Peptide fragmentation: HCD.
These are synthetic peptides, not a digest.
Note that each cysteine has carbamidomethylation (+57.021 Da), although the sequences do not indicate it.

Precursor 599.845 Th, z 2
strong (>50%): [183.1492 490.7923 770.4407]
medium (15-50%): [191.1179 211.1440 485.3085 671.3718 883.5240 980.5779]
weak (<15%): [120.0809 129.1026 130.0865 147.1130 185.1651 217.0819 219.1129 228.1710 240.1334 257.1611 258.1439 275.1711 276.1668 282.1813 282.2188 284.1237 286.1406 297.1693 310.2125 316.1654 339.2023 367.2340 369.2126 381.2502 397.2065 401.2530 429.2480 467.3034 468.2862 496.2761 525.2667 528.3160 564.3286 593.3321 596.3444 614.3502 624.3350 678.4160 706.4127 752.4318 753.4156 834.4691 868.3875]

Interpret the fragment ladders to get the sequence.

With a charge of 2+, the precursor at m/z 599.845 amounts to 1197.675 Da as a neutral molecule.

y-ion series, C-terminus onward, starting at 19.018 (water plus a proton):
y1 147.1130: +128.0952 = K
y2 275.1711: +128.0581 = Q
y4 485.3085: +210.1374 = a gap consistent with L/I + P
y5 614.3502: +129.0417 = E
y6 671.3718: +57.0216 = G
y7 770.4407: +99.0689 = V
y8 883.5240: +113.0833 = L/I
y9 980.5779: +97.0539 = P
Delta (MH+ - last y): 218.10 = a gap consistent with A + F

b series (read from the N-terminus; start 1.007, a proton):
b2 219.1129: +218.1056 = a gap consistent with A + F
b3 316.1654: +97.0525 = P
b4 429.2480: +113.0826 = L/I
b5 528.3160: +99.0680 = V

Together the steps give <gap 218.1056>PLVGE<gap 210.1374>QK, with each open stretch written as its mass. L stands for leucine or isoleucine, which have the same mass.

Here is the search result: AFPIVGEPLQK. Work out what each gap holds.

- AF: calculated 218.106, observed 218.1056
- PL: calculated 210.137, observed 210.1374
Whole peptide: calculated 1197.676 Da, measured 1197.675.

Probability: 0.99
Labelled peaks:
147.1130 y1+
275.1711 y2+
485.3085 y4+
614.3502 y5+
671.3718 y6+
770.4407 y7+
883.5240 y8+
980.5779 y9+
490.7923 y9++
564.3286 y10++
219.1129 b2+
316.1654 b3+
429.2480 b4+
528.3160 b5+
129.1026 y1-H2O+
130.0865 y1-NH3+
257.1611 y2-H2O+
258.1439 y2-NH3+
468.2862 y4-NH3+
596.3444 y5-H2O+
752.4318 y7-H2O+
753.4156 y7-NH3+
191.1179 a2+
401.2530 a4+
183.1492 int. PI-CO
211.1440 int. PI
284.1237 int. GEP
286.1406 int. VGE
310.2125 int. PIV
339.2023 int. PLQ
367.2340 int. PIVG
397.2065 int. GEPL
496.2761 int. PIVGE
593.3321 int. PIVGEP
120.0809 immonium F